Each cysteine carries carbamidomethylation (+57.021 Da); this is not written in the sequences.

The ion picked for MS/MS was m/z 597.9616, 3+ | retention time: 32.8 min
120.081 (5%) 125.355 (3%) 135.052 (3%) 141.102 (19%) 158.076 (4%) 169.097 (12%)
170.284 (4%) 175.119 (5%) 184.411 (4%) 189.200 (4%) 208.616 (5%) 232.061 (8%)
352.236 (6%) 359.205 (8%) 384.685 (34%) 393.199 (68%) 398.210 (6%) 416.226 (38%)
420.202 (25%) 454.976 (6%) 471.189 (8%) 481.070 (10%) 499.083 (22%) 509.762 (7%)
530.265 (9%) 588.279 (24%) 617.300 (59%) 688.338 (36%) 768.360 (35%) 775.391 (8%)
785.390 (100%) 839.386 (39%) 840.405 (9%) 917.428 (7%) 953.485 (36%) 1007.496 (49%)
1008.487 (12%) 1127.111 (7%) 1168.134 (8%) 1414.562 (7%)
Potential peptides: {"LPSPPM[Oxidation]EAPAPASNPSGR": "90%"}
Modified residues: oxidation on M6
Chemical formula: C76H122N22O26S
Error: +0.5 ppm
Share of listed intensity explained: 71%
Protein: TOM1-like protein 2 (TOM1L2, Q6ZVM7)
Position in protein: 477-494
Species: Homo sapiens
Precursor neutral mass: 1790.863 Da
Order not fixed by the main ion series: L1-E7, P9-A10, P15-G17
Fragment ions: 141.102 AP-CO internal, 169.097 AP internal, 175.119 y1, 208.616 y4++, 384.685 y8-NH3++, 393.199 y8++, 416.226 y4, 420.202 y9-NH3++, 471.189 PPM[Oxidation]E internal, 530.265 y5, 617.300 y6, 688.338 y7, 768.360 b7, 785.390 y8, 953.485 y10, 1007.496 b10

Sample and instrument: Sample from Homo sapiens. Fragmentation technique: HCD.